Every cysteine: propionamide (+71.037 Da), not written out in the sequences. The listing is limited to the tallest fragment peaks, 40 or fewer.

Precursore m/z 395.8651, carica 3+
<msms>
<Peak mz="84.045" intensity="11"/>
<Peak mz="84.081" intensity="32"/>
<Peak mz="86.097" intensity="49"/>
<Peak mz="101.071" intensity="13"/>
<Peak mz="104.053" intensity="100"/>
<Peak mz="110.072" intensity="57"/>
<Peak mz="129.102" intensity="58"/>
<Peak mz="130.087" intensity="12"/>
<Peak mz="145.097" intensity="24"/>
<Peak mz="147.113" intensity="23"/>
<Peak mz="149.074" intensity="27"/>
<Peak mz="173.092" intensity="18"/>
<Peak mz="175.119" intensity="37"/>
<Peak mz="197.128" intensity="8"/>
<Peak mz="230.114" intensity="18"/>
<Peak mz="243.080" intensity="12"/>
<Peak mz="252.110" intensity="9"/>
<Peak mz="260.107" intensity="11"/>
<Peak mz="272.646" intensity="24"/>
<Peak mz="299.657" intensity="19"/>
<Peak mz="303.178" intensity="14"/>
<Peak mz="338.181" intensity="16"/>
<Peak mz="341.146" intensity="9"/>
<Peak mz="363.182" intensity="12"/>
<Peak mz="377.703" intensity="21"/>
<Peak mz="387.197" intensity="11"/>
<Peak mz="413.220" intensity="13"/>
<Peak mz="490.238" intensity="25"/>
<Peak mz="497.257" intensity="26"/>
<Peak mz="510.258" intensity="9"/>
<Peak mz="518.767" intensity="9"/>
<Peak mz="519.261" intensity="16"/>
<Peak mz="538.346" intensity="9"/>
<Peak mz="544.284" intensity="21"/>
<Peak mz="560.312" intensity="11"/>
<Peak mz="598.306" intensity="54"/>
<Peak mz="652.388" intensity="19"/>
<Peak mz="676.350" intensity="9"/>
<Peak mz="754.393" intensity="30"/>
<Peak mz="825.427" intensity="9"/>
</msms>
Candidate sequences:
#1 MQTAGVTGHQR - 99%
Mods: none; Chemical formula: C47H80N18O16S; Mass error: +1.2 ppm; Measured neutral mass: 1184.573 Da; Order not shown by the fragments: M1-Q2, G5-V6, G8-H9
Peak labels: {"imm Q-NH3": 84.045, "imm Q": 101.071, "imm M": 104.053, "imm H": 110.072, "int(TA-CO)": 145.097, "int(TA)": 173.092, "y1": 175.119, "int(QT)": 230.114, "b2-NH3": 243.080, "b2": 260.107, "y5^2": 299.657, "y2": 303.178, "y7^2": 377.703, "y8^2": 413.220, "y4": 497.257, "y10-H2O^2": 518.767, "y10-NH3^2": 519.261, "y5": 598.306, "y7": 754.393, "y8": 825.427}

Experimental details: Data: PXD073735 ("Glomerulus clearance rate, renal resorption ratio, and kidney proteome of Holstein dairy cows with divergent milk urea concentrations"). The sample comes from Bos taurus. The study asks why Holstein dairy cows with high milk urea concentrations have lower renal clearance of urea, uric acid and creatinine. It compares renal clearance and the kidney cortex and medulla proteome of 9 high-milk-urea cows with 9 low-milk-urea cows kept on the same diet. Sample conditions: strain: German Holstein; material: kidney cortex and medulla; medium: total mixed ration, 15% crude protein. Digested with trypsin. The measurements were made on Q Exactive HF.